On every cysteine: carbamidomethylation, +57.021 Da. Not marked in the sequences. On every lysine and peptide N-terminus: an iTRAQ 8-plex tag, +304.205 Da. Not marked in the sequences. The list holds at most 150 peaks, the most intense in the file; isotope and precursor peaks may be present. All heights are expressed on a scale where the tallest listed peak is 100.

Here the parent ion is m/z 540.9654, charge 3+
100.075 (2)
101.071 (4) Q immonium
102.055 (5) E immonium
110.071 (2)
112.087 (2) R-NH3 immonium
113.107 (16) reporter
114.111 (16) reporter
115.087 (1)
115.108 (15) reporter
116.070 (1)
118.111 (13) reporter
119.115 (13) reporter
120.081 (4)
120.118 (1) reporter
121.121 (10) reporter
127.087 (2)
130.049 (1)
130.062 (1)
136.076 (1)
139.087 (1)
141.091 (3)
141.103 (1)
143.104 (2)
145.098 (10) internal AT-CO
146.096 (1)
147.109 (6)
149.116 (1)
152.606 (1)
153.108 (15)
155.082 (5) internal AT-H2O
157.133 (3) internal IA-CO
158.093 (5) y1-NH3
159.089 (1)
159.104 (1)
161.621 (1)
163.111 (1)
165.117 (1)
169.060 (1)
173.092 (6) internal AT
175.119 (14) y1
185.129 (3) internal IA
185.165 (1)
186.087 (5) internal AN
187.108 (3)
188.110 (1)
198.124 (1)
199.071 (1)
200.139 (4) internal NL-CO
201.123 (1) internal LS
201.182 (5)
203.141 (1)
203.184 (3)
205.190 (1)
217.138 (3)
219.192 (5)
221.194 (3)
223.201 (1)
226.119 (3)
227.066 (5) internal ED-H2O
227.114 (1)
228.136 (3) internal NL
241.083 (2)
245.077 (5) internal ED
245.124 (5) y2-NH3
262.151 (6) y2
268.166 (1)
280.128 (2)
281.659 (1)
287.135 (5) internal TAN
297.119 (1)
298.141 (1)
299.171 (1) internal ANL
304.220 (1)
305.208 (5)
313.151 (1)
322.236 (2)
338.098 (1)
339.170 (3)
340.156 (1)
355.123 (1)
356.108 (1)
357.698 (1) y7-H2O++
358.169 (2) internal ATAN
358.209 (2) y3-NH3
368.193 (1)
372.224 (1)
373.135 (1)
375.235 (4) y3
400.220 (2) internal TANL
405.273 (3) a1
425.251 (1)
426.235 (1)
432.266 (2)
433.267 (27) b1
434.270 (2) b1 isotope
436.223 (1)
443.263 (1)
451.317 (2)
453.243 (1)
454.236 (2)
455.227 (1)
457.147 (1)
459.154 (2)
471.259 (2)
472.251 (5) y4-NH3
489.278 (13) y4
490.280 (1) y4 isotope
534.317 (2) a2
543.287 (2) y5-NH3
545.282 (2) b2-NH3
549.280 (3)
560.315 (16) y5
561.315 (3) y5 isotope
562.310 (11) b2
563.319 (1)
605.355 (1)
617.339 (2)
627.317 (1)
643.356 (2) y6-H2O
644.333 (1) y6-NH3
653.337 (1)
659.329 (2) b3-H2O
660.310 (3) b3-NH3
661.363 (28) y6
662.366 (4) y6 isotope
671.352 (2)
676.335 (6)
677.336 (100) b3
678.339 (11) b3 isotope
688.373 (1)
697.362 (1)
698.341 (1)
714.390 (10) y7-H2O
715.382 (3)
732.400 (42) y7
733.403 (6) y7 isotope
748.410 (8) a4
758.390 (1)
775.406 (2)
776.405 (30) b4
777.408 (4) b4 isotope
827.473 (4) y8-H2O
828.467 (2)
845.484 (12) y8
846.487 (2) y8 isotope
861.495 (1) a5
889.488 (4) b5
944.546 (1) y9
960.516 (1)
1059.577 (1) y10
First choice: QEDVIATANLSR
Estimated probability: 99%
Close rivals: n/a
Modified residues: only the fixed ones
Calculated monoisotopic mass: 1619.8786 Da
Cleavages seen: 11 of 11
Residues the ladder does not order: none

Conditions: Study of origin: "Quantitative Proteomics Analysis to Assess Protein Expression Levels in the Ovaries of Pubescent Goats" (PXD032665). Species: Capra hircus. Conditions of this sample: strain: Anhui white goat; material: ovary; itraq mix: prepubertal and pubertal ovaries. Proteolysis: trypsin. The measurements were made on Q Exactive HF.